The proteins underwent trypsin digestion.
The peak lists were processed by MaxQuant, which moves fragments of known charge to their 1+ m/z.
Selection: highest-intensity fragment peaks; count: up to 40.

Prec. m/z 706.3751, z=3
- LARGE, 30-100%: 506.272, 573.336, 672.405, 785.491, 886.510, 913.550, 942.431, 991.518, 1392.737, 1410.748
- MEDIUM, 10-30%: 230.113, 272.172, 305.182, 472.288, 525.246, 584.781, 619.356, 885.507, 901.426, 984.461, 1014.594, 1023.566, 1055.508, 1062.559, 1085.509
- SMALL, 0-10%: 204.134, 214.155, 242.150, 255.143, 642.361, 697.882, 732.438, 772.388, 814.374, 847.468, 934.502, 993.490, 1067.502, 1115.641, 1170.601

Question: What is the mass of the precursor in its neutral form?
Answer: It is 2116.103 Da, since (m/z − 1.00728) × 3 gives that value.

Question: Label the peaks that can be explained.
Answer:
272.172,y2
472.288,y4
573.336,y5
672.405,y6
785.491,y7
913.550,y8
1014.594,y9
1115.641,y10
242.150,b2
772.388,b7
901.426,b8
255.143,y2-NH3
984.461,b9-H2O
1085.509,b10-H2O
214.155,a2
230.113,internal TQ

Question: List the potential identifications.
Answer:
1. QLTNSLDETTTQIVTSIPR, probability 0.99

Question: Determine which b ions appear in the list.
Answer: b2, b7 and b8.

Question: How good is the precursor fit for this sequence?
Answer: m/z (calc) = 706.3743; error = +1.1 ppm.